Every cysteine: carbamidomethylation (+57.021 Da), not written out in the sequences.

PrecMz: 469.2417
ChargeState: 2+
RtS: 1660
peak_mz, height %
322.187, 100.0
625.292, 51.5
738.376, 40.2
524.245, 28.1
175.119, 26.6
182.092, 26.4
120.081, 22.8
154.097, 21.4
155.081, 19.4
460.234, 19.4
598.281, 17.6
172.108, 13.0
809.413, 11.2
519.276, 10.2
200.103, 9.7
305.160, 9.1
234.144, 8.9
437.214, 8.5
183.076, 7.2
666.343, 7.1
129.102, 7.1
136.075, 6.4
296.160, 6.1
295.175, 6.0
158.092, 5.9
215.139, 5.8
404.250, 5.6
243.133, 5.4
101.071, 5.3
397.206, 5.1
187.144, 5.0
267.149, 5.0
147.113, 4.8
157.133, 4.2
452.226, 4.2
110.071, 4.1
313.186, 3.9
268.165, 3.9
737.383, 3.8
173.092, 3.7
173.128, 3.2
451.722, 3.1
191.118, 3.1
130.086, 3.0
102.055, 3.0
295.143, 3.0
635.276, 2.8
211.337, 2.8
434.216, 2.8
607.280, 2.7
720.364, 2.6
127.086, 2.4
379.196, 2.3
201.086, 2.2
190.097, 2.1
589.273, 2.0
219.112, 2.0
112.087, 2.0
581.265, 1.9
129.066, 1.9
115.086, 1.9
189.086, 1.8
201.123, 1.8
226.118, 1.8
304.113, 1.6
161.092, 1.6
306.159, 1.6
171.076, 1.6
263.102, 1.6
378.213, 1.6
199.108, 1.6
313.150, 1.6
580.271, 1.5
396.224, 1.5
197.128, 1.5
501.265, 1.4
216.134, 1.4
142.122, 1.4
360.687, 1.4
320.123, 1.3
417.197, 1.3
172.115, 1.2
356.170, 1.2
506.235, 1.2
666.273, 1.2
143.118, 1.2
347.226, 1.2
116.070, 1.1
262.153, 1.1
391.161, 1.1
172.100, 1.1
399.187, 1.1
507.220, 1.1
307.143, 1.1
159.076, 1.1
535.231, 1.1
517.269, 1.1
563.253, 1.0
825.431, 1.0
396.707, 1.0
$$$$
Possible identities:
1) QALTSDFR (confidence 99%)
Modified residues: none | Molecular formula: C40H64N12O14 | Theoretical neutral mass: 936.4665 Da | Share of listed intensity explained: 69% | Cleavages seen: 7 of 7 | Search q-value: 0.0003 | Protein: Serine hydroxymethyltransferase (LOC116295461, A0A6P8HUZ8) | Observed mass: 936.469 Da | Residues whose order the peaks leave open: none
Interpreted peaks:
  101.071 a1
  112.087 imm. R-NH3
  120.081 imm. F
  158.092 y1-NH3
  161.092 int. TS-CO
  171.076 int. TS-H2O
  172.108 a2
  175.119 y1
  182.092 b2-H2O
  183.076 b2-NH3
  187.144 int. LT-CO
  189.086 int. TS
  197.128 int. LT-H2O
  200.103 b2
  215.139 int. LT
  263.102 int. DF
  295.175 b3-H2O
  296.160 b3-NH3
  304.113 int. TSD
  305.160 y2-NH3
  313.150 y5++
  313.186 b3
  322.187 y2
  360.687 y6-H2O++
  396.224 b4-H2O
  397.206 b4-NH3
  417.197 int. LTSD
  437.214 y3
  460.234 parent-H2O++
  501.265 b5
  506.235 y4-H2O
  507.220 y4-NH3
  524.245 y4
  598.281 b6-H2O
  607.280 y5-H2O
  625.292 y5
  720.364 y6-H2O
  738.376 y6
  809.413 y7

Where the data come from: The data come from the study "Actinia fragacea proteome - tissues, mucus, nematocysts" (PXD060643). Sampled organism(s): Actinia fragacea. Experimental condition: material: nematocysts; extract: SDT buffer protein extract, trypsin digest. Protease: trypsin. The mass spectrometer was Q Exactive HF.